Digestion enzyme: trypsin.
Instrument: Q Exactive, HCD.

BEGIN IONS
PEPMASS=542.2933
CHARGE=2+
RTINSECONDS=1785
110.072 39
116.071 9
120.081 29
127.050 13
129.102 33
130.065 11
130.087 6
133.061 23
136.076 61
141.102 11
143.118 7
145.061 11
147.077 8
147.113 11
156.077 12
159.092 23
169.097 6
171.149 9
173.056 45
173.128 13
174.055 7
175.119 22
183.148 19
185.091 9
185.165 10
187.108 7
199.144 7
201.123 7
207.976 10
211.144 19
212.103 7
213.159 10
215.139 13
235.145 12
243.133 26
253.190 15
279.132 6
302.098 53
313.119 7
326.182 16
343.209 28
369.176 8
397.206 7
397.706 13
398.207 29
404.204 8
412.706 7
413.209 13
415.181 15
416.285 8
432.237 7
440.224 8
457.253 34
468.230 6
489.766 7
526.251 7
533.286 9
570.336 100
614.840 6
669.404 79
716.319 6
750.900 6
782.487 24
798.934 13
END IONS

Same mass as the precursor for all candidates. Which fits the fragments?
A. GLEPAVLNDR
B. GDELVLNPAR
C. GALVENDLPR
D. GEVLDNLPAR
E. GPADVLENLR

GDELVLNPAR (B).

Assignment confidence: very strong, 99%
Fragment assignments: 145.061 (a2), 173.056 (b2), 175.119 (y1), 302.098 (b3), 326.182 (y3-NH3), 343.209 (y3), 415.181 (b4), 440.224 (y4-NH3), 457.253 (y4), 533.286 (precursor-H2O^2+), 570.336 (y5), 669.404 (y6), 782.487 (y7)